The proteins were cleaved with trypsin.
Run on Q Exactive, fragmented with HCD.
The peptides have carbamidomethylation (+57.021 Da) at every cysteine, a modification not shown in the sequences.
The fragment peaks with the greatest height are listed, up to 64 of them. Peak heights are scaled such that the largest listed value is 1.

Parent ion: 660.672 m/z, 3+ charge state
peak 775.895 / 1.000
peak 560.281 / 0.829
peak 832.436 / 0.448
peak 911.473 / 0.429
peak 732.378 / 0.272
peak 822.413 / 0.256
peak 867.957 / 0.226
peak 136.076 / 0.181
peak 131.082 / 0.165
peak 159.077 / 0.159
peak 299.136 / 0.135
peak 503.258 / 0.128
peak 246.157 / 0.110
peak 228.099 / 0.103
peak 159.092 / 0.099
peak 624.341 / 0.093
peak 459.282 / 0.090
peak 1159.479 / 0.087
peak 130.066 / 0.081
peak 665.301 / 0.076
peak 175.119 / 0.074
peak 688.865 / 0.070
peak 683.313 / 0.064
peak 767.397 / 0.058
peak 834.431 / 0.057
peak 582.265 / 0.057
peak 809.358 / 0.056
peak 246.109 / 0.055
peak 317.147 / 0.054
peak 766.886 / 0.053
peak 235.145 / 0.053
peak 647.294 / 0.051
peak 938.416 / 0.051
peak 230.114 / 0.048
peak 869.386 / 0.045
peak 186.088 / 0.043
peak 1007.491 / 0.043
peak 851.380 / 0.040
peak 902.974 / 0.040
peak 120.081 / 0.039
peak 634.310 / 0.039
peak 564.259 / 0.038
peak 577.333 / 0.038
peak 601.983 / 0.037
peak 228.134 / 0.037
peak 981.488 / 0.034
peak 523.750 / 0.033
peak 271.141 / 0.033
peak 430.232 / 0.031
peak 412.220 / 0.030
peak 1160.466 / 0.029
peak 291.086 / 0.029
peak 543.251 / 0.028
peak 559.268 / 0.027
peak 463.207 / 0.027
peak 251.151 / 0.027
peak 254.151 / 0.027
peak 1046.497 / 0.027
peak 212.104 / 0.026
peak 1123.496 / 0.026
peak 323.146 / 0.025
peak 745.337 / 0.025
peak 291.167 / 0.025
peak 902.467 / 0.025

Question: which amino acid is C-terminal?
Arginine (R)

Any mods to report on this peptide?
No modifications to list.

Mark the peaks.
y1 +R (175.119) | y5 (577.333) | y8^2 +RLA (459.282) | y11^2 +QSD (624.341) | y12^2 +E (688.865) | y13^2 +S (732.378) | y14^2 +S (775.895) | y15^2 +L (832.436) | y16^2 +A (867.957) | y17^2 +S (911.473) | b2 +SA (159.077) | b3 +S (246.109) | b4 +A (317.147) | b5 +L (430.232) | y14-H2O^2 (766.886) | y17-H2O^2 (902.467) | b3-H2O (228.099) | b4-H2O (299.136) | b5-H2O (412.220) | a2 (131.082) | internal-ASA-H2O (212.104) | internal-ASA (230.114) | y17-H2O^2+i (902.974)

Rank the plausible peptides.
SASALSSEQSDRLASTLTR [0.99]
Probably co-isolated: LHDEDHTVVASNNGPAFTVEVDGSK/4 at m/z 660.31, with b2 (251.151) | y3 (291.167) | y6 (634.310) | y9 (981.488) | b9 (1046.497)